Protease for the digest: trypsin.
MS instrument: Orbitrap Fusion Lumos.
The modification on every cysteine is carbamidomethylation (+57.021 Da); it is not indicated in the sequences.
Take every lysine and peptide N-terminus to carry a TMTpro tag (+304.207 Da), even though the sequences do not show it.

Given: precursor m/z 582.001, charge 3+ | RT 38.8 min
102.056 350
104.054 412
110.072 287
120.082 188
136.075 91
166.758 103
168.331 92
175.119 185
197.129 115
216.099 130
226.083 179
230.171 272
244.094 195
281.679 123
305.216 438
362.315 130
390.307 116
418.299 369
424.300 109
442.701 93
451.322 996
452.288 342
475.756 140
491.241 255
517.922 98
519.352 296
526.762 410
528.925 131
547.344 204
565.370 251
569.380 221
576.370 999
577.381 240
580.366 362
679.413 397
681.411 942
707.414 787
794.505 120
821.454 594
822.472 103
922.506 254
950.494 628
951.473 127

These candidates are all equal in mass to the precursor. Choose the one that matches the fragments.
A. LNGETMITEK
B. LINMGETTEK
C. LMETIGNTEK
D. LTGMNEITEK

Answer: D
Match counts for b and y ions: 6 for A, 4 for B, 4 for C and 10 for D.

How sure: secure
Interpreted peaks:
451.322,y1
580.366,y2
681.411,y3
794.505,y4
418.299,b1
519.352,b2
576.370,b3
707.414,b4
821.454,b5
950.494,b6
281.679,y2-18^2
390.307,a1
679.413,a4
922.506,a6
216.099,int. NE-28
226.083,int. NE-18
244.094,int. NE
102.056,immonium E
104.054,immonium M
305.216,whole tag